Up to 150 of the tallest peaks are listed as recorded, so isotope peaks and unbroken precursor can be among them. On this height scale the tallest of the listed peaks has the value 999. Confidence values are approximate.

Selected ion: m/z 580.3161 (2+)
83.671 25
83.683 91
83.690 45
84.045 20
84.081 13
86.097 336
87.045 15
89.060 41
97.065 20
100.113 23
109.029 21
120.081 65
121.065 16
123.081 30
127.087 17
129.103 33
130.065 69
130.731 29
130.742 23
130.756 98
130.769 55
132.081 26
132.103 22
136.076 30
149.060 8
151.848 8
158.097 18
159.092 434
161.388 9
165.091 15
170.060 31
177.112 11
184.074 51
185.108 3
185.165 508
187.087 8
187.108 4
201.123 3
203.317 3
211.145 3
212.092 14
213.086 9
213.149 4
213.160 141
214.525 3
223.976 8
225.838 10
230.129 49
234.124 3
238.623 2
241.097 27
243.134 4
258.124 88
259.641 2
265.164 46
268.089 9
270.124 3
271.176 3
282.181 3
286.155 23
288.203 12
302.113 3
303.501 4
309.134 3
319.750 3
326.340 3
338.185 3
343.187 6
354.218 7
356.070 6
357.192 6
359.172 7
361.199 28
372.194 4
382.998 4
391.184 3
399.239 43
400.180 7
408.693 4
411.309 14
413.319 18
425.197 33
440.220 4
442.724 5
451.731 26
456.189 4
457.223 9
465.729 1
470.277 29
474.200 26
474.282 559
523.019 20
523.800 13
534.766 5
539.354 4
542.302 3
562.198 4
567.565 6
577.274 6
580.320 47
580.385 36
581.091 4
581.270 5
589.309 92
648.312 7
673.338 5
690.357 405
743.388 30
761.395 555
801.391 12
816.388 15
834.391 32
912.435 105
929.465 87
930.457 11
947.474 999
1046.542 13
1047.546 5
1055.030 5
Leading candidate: LVWATDWRL (99%)
Modified residues: none | Elemental formula: C56H82N14O13 | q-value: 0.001 | Neutral mass: 1158.618 Da
Peak annotations: 947.474 -> y7; 474.282 -> y3; 761.395 -> y6; 185.165 -> a2; 159.092 -> W immonium; 690.357 -> y5; 86.097 -> L/I immonium; 213.160 -> b2; 589.309 -> y4; 258.124 -> int WA; 929.465 -> y7-H2O; 230.129 -> int WA-CO; 580.320 -> prec++; 399.239 -> b3; 743.388 -> y6-H2O; 470.277 -> b4; 474.200 -> int WATD; 286.155 -> y4-H2O++; 132.103 -> y1; 1046.542 -> y8; 288.203 -> y2; 359.172 -> int WAT; 357.192 -> int VWA; 343.187 -> int WR; 1047.546 -> y8 M+1; 372.194 -> y6-H2O++; 271.176 -> y2-NH3; 302.113 -> int DW; 465.729 -> y7-NH3++

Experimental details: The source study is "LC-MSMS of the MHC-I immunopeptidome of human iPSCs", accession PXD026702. Species of origin: Homo sapiens. Sample details: strain: Fibro-iPSC; material: cells; treatment: untreated; extract: MHC class I immunoprecipitation (W6/32). Measurement was carried out with no protease digestion. The spectra were recorded on Q Exactive HF.